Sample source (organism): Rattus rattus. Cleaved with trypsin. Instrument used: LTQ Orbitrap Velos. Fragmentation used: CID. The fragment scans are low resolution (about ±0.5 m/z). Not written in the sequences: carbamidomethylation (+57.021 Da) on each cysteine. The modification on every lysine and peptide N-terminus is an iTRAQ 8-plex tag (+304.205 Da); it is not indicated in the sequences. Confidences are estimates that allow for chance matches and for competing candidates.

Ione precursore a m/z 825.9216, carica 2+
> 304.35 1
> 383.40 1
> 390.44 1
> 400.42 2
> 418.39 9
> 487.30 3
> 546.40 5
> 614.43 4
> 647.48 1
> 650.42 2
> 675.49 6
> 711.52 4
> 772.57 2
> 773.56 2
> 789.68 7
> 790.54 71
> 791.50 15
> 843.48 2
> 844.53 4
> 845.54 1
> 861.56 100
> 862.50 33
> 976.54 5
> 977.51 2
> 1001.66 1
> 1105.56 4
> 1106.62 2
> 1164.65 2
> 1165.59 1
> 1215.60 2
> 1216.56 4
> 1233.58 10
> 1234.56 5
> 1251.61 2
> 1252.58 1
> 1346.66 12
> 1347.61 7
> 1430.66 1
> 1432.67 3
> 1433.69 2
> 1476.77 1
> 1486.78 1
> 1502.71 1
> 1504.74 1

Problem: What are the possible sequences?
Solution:
1. LQEDPNYSPQR, probability 0.99

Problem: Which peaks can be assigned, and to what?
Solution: 400.42 y3+, 418.39 b1+, 487.30 y4+, 546.40 b2+, 647.48 a3+, 675.49 b3+, 790.54 b4+, 791.50 b4+ iso1, 843.48 y7-H2O+, 844.53 y7-NH3+, 845.54 y7-NH3+ iso1, 861.56 y7+, 862.50 y7+ iso1, 976.54 y8+, 977.51 y8+ iso1, 1105.56 y9+, 1106.62 y9+ iso1, 1164.65 b7+, 1165.59 b7+ iso1, 1215.60 y10-H2O+, 1216.56 y10-NH3+, 1233.58 y10+, 1476.77 b10+

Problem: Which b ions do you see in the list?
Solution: b1, b2, b3, b4, b7 and b10.

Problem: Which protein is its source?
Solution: Large proline-rich protein BAG6 (Bag6, Q6MG49, Rattus norvegicus), residues 1124 to 1134 (not unique: other genes encoding it, 1).

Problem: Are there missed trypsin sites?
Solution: None present.

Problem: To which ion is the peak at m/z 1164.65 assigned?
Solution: The peak at m/z 1164.65 comes from b7+, that is, the first 7 residues (LQEDPNY), charge 1+.